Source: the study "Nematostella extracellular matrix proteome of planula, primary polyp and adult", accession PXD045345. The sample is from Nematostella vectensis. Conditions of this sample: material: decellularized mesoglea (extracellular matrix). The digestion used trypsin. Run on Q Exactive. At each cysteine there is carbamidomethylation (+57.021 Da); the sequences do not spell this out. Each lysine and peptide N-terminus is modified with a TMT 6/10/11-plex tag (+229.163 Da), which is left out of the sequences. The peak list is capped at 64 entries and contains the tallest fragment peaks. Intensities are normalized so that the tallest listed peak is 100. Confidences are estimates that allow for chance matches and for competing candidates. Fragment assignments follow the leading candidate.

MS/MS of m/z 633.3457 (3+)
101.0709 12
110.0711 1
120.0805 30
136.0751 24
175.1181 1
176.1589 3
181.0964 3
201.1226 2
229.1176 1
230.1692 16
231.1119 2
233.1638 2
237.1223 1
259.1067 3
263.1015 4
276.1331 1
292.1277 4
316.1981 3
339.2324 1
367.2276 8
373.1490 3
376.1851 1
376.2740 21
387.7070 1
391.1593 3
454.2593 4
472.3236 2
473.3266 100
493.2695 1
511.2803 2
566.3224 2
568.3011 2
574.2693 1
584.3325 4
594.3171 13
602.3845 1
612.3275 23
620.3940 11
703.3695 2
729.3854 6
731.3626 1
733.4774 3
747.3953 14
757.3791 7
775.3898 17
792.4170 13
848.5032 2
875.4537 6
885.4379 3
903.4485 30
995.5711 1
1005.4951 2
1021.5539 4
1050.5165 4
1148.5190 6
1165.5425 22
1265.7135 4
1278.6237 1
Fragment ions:
* 101.0709 = immonium Q
* 110.0711 = immonium H
* 120.0805 = immonium F
* 136.0751 = immonium Y
* 201.1226 = internal DL-CO
* 229.1176 = internal DL
* 230.1692 = cleaved tag
* 263.1015 = internal FD
* 276.1331 = internal QF
* 292.1277 = internal YQ
* 339.2324 = a1
* 367.2276 = b1
* 376.1851 = internal FDL
* 376.2740 = y1
* 391.1593 = internal QFD
* 454.2593 = b2
* 473.3266 = y2
* 493.2695 = b3-H2O
* 511.2803 = b3
* 574.2693 = b8-H2O^2+
* 584.3325 = a4
* 594.3171 = b4-H2O
* 602.3845 = y3-H2O
* 612.3275 = b4
* 620.3940 = y3
* 733.4774 = y4
* 747.3953 = a5
* 757.3791 = b5-H2O
* 775.3898 = b5
* 848.5032 = y5
* 875.4537 = a6
* 885.4379 = b6-H2O
* 903.4485 = b6
* 995.5711 = y6
* 1050.5165 = b7
* 1148.5190 = b8-NH3
* 1165.5425 = b8
* 1278.6237 = b9
Proposed peptide: HSGTYQFDLFPK (0.99)
Calculated monoisotopic mass: 1897.0140 Da; Share of listed intensity explained: 87%; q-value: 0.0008; Organism: Nematostella vectensis; Stretches of unproven order: none